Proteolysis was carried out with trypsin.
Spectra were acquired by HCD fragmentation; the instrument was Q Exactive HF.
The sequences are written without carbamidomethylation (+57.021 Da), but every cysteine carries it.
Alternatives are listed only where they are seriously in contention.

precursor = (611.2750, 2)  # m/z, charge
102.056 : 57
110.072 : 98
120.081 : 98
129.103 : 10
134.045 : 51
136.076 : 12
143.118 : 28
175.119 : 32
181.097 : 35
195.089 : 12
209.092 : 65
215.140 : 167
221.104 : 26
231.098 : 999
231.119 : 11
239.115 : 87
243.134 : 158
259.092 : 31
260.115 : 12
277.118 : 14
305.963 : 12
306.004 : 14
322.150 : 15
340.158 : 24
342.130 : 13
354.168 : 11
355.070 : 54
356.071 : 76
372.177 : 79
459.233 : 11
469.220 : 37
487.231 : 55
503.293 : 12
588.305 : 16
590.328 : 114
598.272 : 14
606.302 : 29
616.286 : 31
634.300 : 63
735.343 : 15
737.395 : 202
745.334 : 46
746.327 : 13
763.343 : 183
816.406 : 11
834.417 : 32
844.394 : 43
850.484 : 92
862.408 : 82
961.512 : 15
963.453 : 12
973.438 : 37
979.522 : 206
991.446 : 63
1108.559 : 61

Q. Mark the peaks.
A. 134.045: y1 +D, 231.098: y2 +P, 239.115: b2 +HT, 340.158: b3 +T, 487.231: b4 +F, 634.300: b5 +F, 763.343: b6 +E, 862.408: b7 +V, 991.446: b8 +E, 342.130: y3-H2O, 221.104: b2-H2O, 322.150: b3-H2O, 469.220: b4-H2O, 616.286: b5-H2O, 745.334: b6-H2O, 844.394: b7-H2O, 973.438: b8-H2O, 459.233: a4, 606.302: a5, 735.343: a6, 834.417: a7, 963.453: a8, 277.118: internal-FE, 102.056: imm(E), 110.072: imm(H), 120.081: imm(F)

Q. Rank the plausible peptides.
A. HTTFFEVEPD (confidence 99%)

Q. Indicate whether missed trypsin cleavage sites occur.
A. No, none.